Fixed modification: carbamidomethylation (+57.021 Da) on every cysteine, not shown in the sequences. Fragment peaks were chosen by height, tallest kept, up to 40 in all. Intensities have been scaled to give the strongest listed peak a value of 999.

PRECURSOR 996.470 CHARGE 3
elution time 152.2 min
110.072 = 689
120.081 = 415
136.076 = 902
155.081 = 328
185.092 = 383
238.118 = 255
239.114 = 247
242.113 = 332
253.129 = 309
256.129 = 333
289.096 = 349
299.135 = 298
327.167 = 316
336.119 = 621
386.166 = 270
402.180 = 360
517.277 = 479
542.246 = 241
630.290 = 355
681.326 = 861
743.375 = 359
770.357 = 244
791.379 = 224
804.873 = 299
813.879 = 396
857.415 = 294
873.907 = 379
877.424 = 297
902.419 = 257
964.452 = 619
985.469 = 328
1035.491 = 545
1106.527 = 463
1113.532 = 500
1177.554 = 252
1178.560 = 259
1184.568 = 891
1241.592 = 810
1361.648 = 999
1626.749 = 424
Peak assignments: 1361.648 is y13; 136.076 is imm Y; 1184.568 is b13; 681.326 is y13^2; 1241.592 is b14; 110.072 is imm H; 336.119 is b3; 964.452 is y8; 1035.491 is y9; 1113.532 is b12; 517.277 is y4; 1106.527 is y10; 1626.749 is b19; 120.081 is imm F; 813.879 is b19^2; 185.092 is int SP; 873.907 is y18^2; 256.129 is int PSA; 242.113 is int PGS; 985.469 is b10; 155.081 is int GP; 327.167 is int PSAA; 804.873 is b19-18^2; 299.135 is int GPGS; 877.424 is y7; 857.415 is b8; 386.166 is int PGSGS; 1178.560 is y11 13C; 902.419 is y19^2; 238.118 is int PSA-18; 1177.554 is y11; 239.114 is int HT; 770.357 is b18^2
Assignment: YGDLASLHGAGAAGPGSGSPSAAASSSWHTLF
Match confidence: 90%
Also possible: -
Modified residues: none; Formula: C131H191N37O44; From protein: Androgen receptor (AR, P10275); Protein positions: 408-439; Measured neutral mass: 2986.388 Da; Residues whose order the peaks leave open: Y1-D3, L4-H8, G9-A10, G11-A12, P15-G18, P20-S21, S26-W28, H29-F32

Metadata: Organism of origin: Homo sapiens. Sample conditions: material: prostate tissue (FFPE radical prostatectomy); extract: whole cell protein extract, SAX fractionated; method: Super-SILAC spike-in reference, Q Exactive. Which fragmentation method? HCD.